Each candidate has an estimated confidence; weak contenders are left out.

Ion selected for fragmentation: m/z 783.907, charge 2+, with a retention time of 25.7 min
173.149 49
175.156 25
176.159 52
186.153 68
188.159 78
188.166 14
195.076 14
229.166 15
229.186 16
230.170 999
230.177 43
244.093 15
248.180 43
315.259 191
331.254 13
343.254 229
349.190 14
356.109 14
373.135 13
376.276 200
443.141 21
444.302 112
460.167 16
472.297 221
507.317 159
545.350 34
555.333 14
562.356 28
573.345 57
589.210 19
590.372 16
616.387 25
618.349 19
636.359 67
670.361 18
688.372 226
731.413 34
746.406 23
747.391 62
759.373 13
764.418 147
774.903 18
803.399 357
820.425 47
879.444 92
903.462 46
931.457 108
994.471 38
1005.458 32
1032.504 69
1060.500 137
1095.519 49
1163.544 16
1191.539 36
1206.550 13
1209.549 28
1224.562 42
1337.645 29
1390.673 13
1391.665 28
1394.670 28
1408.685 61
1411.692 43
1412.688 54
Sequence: [+229.1629]-LETDDQEMK[+229.1629]
How sure: 99%
Modifications: a TMT 6/10/11-plex tag on the N-terminus and a TMT 6/10/11-plex tag on K9 | Molecular formula: C60[13C]8H113N13[15N]2O24S | Monoisotopic mass: 1565.8013 Da | Backbone bonds with an ion: 8 of 8 | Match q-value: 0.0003 | Protein: Calcium/calmodulin-dependent protein kinase type IV (Camk4, P13234) | Species: Rattus norvegicus | Observed mass: 1565.799 Da
Peaks accounted for:
m/z 376.28: y1 +K[+229.1629]
m/z 507.32: y2 +M
m/z 636.36: y3 +E
m/z 764.42: y4 +Q
m/z 879.44: y5 +D
m/z 994.47: y6 +D
m/z 1095.52: y7 +T
m/z 1224.56: y8 +E
m/z 343.25: b1 +[+229.1629]-L
m/z 472.30: b2 +E
m/z 573.35: b3 +T
m/z 688.37: b4 +D
m/z 803.40: b5 +D
m/z 931.46: b6 +Q
m/z 1060.50: b7 +E
m/z 1191.54: b8 +M
m/z 618.35: y3-H2O
m/z 746.41: y4-H2O
m/z 747.39: y4-NH3
m/z 1206.55: y8-H2O
m/z 555.33: b3-H2O
m/z 670.36: b4-H2O
m/z 315.26: a1
m/z 444.30: a2
m/z 545.35: a3
m/z 903.46: a6
m/z 1032.50: a7
m/z 1163.54: a8
m/z 774.90: precursor-H2O++
m/z 244.09: int(DQ)
m/z 373.14: int(DQE)
m/z 460.17: int(TDDQ)
m/z 230.17: whole tag

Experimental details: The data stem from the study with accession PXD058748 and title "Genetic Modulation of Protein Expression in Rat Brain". The sample was sourced from Rattus norvegicus. Experimental condition: material: whole brain. The enzyme used for digestion was trypsin. Measured on Orbitrap Fusion (HCD).